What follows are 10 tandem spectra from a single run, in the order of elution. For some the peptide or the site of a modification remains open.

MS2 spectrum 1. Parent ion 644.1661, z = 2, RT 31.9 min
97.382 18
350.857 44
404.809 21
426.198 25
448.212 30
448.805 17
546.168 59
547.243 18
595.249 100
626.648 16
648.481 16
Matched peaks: no ion series assigned
Peptide call: no confident match

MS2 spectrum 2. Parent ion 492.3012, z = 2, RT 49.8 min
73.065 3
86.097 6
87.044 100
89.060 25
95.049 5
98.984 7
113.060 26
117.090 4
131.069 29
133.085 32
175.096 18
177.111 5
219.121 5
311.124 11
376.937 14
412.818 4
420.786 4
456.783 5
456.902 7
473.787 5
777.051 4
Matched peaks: no ion series assigned
Peptide call: none found

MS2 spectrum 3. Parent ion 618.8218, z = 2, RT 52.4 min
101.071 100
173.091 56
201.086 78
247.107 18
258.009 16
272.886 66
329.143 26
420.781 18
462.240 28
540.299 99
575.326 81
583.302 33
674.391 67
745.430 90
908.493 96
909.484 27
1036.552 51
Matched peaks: 101.07 = Imm-Q | 173.09 = a2 | 201.09 = b2 | 329.14 = b3 | 583.30 = y10++ | 674.39 = y6 | 908.49 = y8 | 1036.55 = y9
Peptide call: AEQPHDLSAIR [90%]
Calculated monoisotopic mass: 1235.6258 Da
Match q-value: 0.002
Source protein: UPF0651 protein YPL107W, mitochondrial (YPL107W, Q02873)
Residues: 156-166

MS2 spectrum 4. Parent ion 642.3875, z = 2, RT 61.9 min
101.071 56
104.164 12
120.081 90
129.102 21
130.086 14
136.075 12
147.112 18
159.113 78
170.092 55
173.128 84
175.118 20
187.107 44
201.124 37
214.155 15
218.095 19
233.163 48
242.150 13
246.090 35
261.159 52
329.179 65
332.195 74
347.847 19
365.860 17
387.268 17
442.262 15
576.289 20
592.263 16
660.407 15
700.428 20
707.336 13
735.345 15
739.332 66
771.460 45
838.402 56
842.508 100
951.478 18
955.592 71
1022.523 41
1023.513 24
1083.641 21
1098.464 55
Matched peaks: no ion series assigned
Peptide call: unknown

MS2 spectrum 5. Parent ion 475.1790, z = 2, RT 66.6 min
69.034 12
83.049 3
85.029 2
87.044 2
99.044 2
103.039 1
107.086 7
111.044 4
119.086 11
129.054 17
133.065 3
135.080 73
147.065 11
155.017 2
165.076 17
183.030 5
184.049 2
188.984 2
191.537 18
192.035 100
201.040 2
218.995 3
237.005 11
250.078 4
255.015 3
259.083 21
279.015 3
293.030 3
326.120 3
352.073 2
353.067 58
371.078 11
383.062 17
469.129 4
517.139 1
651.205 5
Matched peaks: no ion series assigned
Peptide call: unidentified

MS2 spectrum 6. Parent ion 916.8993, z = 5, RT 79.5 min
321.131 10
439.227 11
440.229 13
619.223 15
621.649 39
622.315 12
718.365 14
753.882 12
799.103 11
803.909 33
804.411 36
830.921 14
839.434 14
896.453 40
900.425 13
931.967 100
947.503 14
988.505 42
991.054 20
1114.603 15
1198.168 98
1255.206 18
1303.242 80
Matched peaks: no ion series assigned
Peptide call: no reliable match

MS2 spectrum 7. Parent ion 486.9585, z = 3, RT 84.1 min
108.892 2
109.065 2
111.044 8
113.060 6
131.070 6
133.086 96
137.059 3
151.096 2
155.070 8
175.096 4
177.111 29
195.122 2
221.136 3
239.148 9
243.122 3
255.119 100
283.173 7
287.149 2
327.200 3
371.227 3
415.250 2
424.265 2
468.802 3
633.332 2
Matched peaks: no ion series assigned
Peptide call: unidentified

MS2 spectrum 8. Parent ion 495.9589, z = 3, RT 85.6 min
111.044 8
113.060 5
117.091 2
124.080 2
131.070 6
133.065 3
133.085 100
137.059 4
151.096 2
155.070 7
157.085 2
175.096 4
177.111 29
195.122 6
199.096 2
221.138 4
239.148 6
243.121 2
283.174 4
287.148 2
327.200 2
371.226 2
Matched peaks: no ion series assigned
Peptide call: no reliable match

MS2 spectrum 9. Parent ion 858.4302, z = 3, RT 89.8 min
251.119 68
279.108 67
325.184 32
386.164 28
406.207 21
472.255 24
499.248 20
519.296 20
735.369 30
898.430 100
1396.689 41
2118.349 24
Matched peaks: 251.12 = a2 | 325.18 = internal PNL | 386.16 = internal PSSN | 406.21 = y3 | 472.26 = internal FPNL | 499.25 = internal PSSNI | 519.30 = y4 | 735.37 = y6 | 898.43 = y7 | 1396.69 = y12
Peptide call: MFPNLFSINLPSSNIYTDIMQK [60%]

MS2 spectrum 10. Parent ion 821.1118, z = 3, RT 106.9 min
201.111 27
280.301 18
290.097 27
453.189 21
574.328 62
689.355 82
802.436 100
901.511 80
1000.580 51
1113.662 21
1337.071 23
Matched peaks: 290.10 = b3 | 574.33 = y5 | 689.36 = y6 | 802.44 = y7 | 901.51 = y8 | 1000.58 = y9 | 1113.66 = y10
Peptide call: SSDLFALALDDLSIVVIDAVTQR [90%]
Calculated monoisotopic mass: 2460.3112 Da
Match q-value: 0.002
Source protein: U3 small nucleolar RNA-associated protein 21 (UTP21, Q06078)
Residues: 554-576

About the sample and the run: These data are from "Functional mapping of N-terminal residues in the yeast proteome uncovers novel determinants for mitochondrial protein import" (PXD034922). Taxonomy: Saccharomyces cerevisiae. Experimental condition: strain: BY4741; material: cells; genotype: wild type (untagged); treatment: untagged control; extract: IgG affinity purification of translating ribosomes (sel-TRAP). Digestion of the proteins employed trypsin. Instrument: Q Exactive (fragmentation by HCD).